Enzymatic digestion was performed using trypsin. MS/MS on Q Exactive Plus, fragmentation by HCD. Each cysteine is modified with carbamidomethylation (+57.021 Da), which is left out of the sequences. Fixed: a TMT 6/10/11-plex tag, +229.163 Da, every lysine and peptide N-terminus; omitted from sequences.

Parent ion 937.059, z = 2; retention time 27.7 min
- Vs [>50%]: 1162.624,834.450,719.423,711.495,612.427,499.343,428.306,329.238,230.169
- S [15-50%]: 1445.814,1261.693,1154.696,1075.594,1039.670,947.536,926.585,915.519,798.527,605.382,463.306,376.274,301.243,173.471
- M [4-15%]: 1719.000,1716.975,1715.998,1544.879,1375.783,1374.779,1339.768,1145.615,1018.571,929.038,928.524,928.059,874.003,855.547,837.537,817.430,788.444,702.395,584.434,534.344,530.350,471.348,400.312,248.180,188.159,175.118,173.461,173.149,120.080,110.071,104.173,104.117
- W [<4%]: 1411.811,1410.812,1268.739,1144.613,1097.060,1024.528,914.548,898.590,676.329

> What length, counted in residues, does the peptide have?
Residues: 15.

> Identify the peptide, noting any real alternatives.
VVAIVSGALN[Deamidated]NAASK
Assignment confidence: high, 99%

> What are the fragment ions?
[(376.274, "y1"), (463.306, "y2"), (534.344, "y3"), (605.382, "y4"), (719.423, "y5"), (834.450, "y6"), (947.536, "y7"), (1018.571, "y8"), (1075.594, "y9"), (1162.624, "y10"), (1261.693, "y11"), (1374.779, "y12"), (1445.814, "y13"), (1544.879, "y14"), (329.238, "b1"), (428.306, "b2"), (499.343, "b3"), (612.427, "b4"), (711.495, "b5"), (798.527, "b6"), (855.547, "b7"), (926.585, "b8"), (1039.670, "b9"), (1154.696, "b10"), (1268.739, "b11"), (1339.768, "b12"), (1410.812, "b13"), (702.395, "y5-NH3"), (817.430, "y6-NH3"), (1144.613, "y10-H2O"), (837.537, "b7-H2O"), (301.243, "a1"), (400.312, "a2"), (471.348, "a3"), (584.434, "a4"), (898.590, "a8"), (928.059, "parent-H2O++"), (230.169, "whole tag"), (1145.615, "y10-H2O M+1"), (1375.783, "y12 M+1"), (1411.811, "b13 M+1")]